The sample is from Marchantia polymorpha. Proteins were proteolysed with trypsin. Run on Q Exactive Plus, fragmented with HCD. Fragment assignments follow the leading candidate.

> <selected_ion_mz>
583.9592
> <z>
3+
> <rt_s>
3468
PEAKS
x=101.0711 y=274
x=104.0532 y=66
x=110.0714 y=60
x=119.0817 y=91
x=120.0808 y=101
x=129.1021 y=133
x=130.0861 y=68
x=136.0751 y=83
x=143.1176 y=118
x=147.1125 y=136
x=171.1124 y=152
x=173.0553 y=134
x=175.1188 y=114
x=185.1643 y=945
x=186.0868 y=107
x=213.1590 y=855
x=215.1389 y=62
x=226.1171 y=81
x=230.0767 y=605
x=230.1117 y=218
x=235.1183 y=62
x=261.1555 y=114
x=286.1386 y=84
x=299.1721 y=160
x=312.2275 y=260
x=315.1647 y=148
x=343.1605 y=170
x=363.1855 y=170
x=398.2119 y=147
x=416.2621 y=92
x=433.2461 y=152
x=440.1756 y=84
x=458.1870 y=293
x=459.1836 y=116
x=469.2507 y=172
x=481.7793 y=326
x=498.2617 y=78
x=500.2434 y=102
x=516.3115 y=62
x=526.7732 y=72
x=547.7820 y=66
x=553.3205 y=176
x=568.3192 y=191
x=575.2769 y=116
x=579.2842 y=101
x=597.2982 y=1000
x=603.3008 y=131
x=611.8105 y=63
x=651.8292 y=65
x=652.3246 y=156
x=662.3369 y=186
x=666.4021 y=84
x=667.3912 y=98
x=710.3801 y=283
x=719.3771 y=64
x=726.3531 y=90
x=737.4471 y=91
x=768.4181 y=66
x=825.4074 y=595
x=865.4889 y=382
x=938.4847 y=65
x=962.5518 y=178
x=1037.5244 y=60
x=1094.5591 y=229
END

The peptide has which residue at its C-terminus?
Arginine, R.

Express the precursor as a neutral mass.
Using (m/z − 1.00728) × 3, the mass is 1748.856 Da.

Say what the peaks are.
y1 175.1188 | y3 416.2621 | y4 553.3205 | y5 666.4021 | y6 737.4471 | y7 865.4889 | y7^2 433.2461 | y8 962.5518 | y8^2 481.7793 | y12^2 726.3531 | b2 171.1124 | b3 299.1721 | y11-H2O^2 651.8292 | y11-NH3^2 652.3246 | a2 143.1176 | imm Q 101.0711 | imm M 104.0532 | imm H 110.0714

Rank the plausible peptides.
LGQMQDDPQALHLQR 0.99
Likely also present: IVVITQGGDPTVVAHGGK (3+, m/z 583.33): y1 147.1125 | b2 213.1590 | y3 261.1555 | b3 312.2275 | y4 398.2119 | y5 469.2507 | y6 568.3192 | y7 667.3912 | y12 1094.5591